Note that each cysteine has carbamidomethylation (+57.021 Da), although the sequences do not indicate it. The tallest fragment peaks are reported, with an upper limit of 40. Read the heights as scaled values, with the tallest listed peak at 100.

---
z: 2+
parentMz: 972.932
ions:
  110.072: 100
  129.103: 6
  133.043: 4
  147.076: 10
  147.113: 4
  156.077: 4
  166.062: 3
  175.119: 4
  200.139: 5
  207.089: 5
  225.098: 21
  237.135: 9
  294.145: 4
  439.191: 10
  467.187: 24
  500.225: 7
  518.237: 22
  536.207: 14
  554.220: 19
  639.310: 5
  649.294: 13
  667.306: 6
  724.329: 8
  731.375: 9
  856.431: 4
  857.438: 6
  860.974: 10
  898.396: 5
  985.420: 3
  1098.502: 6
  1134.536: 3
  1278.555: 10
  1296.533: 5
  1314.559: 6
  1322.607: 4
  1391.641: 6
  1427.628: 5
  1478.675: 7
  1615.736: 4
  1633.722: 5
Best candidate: DDVHSLGSSAEDTLHSFQ
P(correct): 99%
Alternatives: nothing close
PTMs: none
Formula: C81H121N23O33
Explained intensity: 81%
Bond coverage: 10 of 17
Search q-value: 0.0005
Identified fragments: 110.072 (immonium H); 147.076 (y1); 207.089 (internal HS-H2O); 225.098 (internal HS); 237.135 (internal VH); 294.145 (y2); 439.191 (a4); 467.187 (b4); 500.225 (y4-H2O); 518.237 (y4); 536.207 (b5-H2O); 554.220 (b5); 639.310 (a6); 649.294 (b6-H2O); 667.306 (b6); 724.329 (b7); 898.396 (b9); 1278.555 (y12); 1296.533 (b13-H2O); 1314.559 (b13); 1391.641 (y13); 1427.628 (b14); 1478.675 (y14); 1615.736 (y15); 1633.722 (b16-H2O)

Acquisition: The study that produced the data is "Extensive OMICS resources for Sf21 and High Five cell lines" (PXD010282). The study covers Spodoptera frugiperda and Trichoplusia ni. Experimental condition: strain: Sf21; material: cells; extract: tryptic peptides, high pH reversed-phase prefractionated; method: MaxQuant Andromeda peak list, HCD FTMS. Digestion protease: trypsin. Note that fragments of known charge are reported as if singly charged.